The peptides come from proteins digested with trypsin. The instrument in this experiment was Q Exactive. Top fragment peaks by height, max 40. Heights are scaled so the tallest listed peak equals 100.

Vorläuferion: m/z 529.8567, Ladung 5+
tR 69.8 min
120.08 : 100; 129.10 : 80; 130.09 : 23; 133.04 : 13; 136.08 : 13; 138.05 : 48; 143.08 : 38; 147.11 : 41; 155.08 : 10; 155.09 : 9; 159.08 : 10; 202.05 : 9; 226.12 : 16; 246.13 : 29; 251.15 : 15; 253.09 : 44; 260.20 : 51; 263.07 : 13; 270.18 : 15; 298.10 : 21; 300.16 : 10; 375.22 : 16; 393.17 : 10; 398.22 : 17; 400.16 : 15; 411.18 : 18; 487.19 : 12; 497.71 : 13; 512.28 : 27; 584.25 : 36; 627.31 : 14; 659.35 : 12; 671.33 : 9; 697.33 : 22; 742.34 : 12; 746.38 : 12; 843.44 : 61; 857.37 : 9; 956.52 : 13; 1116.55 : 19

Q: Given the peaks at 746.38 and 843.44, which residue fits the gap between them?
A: The spacing of 97.06 matches proline (P), whose residue mass is 97.05.

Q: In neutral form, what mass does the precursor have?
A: Multiplying (m/z − 1.00728) by 5 gives a neutral mass of 2644.247 Da.

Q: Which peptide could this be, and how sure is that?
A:
  AAM(+15.99)DNADKDAIFLHC(+57.02)LPSFHDLK (99%)

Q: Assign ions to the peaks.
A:
- 120.08: immonium F
- 129.10: y1-H2O+
- 130.09: y1-NH3+
- 133.04: immonium C(cam)
- 143.08: b2+
- 147.11: y1+
- 226.12: b3-CH4SO+
- 251.15: internal LH
- 253.09: internal HD
- 260.20: y2+
- 263.07: internal M(+15.99)D
- 298.10: internal HC(+57.02)
- 300.16: internal DAI
- 375.22: y3+
- 398.22: internal FLH
- 400.16: internal FHD
- 411.18: internal LHC(+57.02)
- 487.19: internal SFHD
- 512.28: y4+
- 584.25: internal PSFHD
- 627.31: y10++
- 659.35: y5+
- 697.33: internal PSFHDL
- 746.38: y6+
- 843.44: y7+
- 956.52: y8+
- 1116.55: y9+

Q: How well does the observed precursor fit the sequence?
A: A theoretical m/z of 529.8556 puts the error at +2.2 ppm.

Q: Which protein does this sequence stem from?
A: Ornithine carbamoyltransferase, catabolic (arcB, Q73P70), residues 266 to 288.

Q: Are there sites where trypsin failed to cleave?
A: Yes: after K8 (1 in all).

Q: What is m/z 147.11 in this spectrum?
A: The peak at m/z 147.11 is the ion y1+, which here means the last residue (K), charge 1+.